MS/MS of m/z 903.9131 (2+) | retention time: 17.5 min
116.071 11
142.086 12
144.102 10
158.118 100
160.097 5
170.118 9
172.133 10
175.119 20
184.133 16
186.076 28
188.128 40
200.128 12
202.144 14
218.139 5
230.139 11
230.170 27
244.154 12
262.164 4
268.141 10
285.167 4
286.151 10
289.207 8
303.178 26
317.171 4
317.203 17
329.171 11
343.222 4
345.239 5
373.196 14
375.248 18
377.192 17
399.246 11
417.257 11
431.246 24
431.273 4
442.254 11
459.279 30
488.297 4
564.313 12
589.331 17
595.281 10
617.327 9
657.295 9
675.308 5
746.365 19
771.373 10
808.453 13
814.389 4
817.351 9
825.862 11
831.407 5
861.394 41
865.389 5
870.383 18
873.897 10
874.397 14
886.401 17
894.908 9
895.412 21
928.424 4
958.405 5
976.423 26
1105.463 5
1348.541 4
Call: [TMT6plex]-SNWEDDEQDRQR, 99%
Modifications: a TMT 6/10/11-plex tag on the N-terminus; Precursor error: -0.8 ppm; Bonds covered: 10 of 11; From protein: DnaJ homolog subfamily B member 6 (Dnajb6, O54946); Organism: Mus musculus; Observed mass: 1805.812 Da
Annotated peaks: y1 = 175.119, cleaved tag = 230.170, y2-H2O = 285.167, y2-NH3 = 286.151, a1 = 289.207, y2 = 303.178, b1 = 317.203, b2 = 431.246, y3-NH3 = 442.254, y3 = 459.279, a3 = 589.331, b3 = 617.327, b4 = 746.365, y6 = 831.407, b5 = 861.394, precursor-H2O(2+) = 894.908, y7-H2O = 928.424, b6-H2O = 958.405, b6 = 976.423, b7 = 1105.463, b9 = 1348.541

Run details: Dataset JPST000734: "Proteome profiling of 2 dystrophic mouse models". The specimen is from Mus musculus. Recorded for this sample: strain: C57BL/6 background; material: tibialis anterior muscle; health: mixed: healthy and Duchenne muscular dystrophy models; time: 80 weeks of age; multiplexed genotypes: wild type, mdx, mdx52 (3 mice each); fraction: IEF fraction 24. The protease used was trypsin. Acquired on Q Exactive with HCD.